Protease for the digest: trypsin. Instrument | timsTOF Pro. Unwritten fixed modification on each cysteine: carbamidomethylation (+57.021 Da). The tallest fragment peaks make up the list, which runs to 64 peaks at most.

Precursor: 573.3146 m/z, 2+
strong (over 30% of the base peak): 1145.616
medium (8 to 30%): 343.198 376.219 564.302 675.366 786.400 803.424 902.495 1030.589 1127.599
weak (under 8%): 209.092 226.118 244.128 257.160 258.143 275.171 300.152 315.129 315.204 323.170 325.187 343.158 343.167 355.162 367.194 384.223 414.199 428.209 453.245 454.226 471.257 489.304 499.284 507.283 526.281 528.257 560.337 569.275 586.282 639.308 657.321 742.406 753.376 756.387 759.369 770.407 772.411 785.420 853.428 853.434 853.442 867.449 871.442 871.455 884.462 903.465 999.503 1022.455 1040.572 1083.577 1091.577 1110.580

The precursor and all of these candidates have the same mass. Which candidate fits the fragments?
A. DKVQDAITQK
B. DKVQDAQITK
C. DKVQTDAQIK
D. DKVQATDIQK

Select A (DKVQDAITQK). Number of matched b and y ions: 16 for A, 12 for B, 8 for C and 10 for D.

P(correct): 99%
Marked peaks: {"precursor": 1145.616, "y7": 803.424, "y8": 902.495, "y6": 675.366, "y3": 376.219, "b3": 343.198, "y9": 1030.589, "precursor-H2O^2": 564.302, "y7-NH3": 786.400, "y5": 560.337, "b6": 657.321, "b8": 871.455, "b7": 770.407, "y4": 489.304, "b5": 586.282, "b2": 244.128, "b3-H2O": 325.187, "b2-H2O": 226.118, "VQDA internal": 414.199, "y2": 275.171, "b4": 471.257, "b8-H2O": 853.442, "b6-H2O": 639.308, "y9-NH3^2": 507.283, "y7-H2O": 785.420, "a7": 742.406, "b9": 999.503, "y2-H2O": 257.160, "QDA internal": 315.129, "b4-H2O": 453.245, "y2-NH3": 258.143, "b4-NH3": 454.226, "b7-NH3": 753.376, "a3": 315.204}